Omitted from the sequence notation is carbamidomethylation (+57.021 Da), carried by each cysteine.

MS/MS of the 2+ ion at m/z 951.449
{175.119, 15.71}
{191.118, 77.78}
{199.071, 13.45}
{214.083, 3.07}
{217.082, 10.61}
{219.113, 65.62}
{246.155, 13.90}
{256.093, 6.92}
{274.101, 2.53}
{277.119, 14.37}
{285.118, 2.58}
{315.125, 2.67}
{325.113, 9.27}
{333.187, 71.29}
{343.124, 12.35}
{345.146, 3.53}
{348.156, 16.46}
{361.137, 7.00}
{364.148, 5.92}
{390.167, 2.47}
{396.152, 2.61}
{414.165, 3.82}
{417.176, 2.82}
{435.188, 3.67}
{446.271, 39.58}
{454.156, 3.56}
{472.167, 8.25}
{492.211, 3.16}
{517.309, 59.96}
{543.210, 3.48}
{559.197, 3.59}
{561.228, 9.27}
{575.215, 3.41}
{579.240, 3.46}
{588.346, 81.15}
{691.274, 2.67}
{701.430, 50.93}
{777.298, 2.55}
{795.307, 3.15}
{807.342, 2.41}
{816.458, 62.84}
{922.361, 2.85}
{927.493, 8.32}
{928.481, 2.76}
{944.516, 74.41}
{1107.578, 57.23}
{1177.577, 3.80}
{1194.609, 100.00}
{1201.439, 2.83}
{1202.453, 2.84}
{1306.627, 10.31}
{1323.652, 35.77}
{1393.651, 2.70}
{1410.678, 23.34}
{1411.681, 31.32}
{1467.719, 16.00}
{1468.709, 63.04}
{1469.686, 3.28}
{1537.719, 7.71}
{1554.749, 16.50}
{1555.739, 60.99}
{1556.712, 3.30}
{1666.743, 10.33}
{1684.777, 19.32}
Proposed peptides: {"AFESGSESYQDIAALSAR": "99%"}
Elemental formula: C81H124N22O31
Monoisotopic mass: 1900.8803 Da
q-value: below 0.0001
Protein match: Glutaminase A (SMACR_02525, A0A8S8ZQD4)
Observed mass: 1900.883 Da
Cleavage: one end was not made by the enzyme
Order not fixed by the main ion series: A1-F2
Annotated peaks: 175.119 [y1], 246.155 [y2], 333.187 [y3], 446.271 [y4], 517.309 [y5], 588.346 [y6], 701.430 [y7], 816.458 [y8], 944.516 [y9], 1107.578 [y10], 1194.609 [y11], 1323.652 [y12], 1410.678 [y13], 1467.719 [y14], 1554.749 [y15], 219.113 [b2], 348.156 [b3], 435.188 [b4], 492.211 [b5], 579.240 [b6], 927.493 [y9-NH3], 1177.577 [y11-NH3], 1306.627 [y12-NH3], 1393.651 [y13-NH3], 1537.719 [y15-NH3], 1666.743 [y16-NH3], 417.176 [b4-H2O], 561.228 [b6-H2O], 777.298 [b8-H2O], 191.118 [a2], 199.071 [internal ES-H2O], 217.082 [internal ES], 256.093 [internal ESG-H2O], 274.101 [internal ESG], 277.119 [internal FE], 361.137 [internal ESGS], 364.148 [internal FES], 1411.681 [y13 isotope]

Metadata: Organism of origin: Sordaria macrospora. Sample details: strain: R19027 (wild type); genotype: wild type; genome: PRJNA391581; material: mycelium; time: 7 days; medium: BMM liquid medium; method: trypsin digestion, pH 8. Digested with trypsin.